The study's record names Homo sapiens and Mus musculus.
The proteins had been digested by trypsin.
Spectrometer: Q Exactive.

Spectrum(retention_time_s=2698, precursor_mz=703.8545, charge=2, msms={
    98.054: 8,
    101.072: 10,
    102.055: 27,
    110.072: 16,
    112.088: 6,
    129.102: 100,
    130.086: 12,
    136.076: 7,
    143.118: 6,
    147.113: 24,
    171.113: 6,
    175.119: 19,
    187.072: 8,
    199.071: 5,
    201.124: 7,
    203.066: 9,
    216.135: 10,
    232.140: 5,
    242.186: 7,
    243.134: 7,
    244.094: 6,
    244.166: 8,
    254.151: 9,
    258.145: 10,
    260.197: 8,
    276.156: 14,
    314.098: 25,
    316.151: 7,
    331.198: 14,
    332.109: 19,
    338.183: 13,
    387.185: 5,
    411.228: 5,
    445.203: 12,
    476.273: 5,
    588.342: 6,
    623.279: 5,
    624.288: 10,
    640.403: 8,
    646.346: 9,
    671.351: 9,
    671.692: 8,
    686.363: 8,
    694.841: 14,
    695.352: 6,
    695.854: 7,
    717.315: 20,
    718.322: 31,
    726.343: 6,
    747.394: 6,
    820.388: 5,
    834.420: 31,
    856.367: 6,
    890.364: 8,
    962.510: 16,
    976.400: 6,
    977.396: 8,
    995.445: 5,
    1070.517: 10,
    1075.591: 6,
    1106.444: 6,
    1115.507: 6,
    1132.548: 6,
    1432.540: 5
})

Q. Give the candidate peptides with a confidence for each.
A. DSELKSTELQEK
Est. probability: 99%

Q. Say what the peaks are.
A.
101.072,imm(Q)
102.055,imm(E)
129.102,y1-H2O
130.086,y1-NH3
147.113,y1
203.066,b2
258.145,y2-H2O
276.156,y2
314.098,b3-H2O
332.109,b3
387.185,y3-NH3
646.346,y5
694.841,precursor-H2O(2+)
747.394,y6
834.420,y7
962.510,y8
1075.591,y9

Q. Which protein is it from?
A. Centrosomal protein of 85 kDa (CEP85, Q6P2H3, Homo sapiens), residues 501 to 512.

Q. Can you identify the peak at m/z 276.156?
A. The peak at m/z 276.156 is y2: the last 2 residues (EK), charge 1+.

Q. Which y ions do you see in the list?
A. y1, y2, y5, y6, y7, y8 and y9.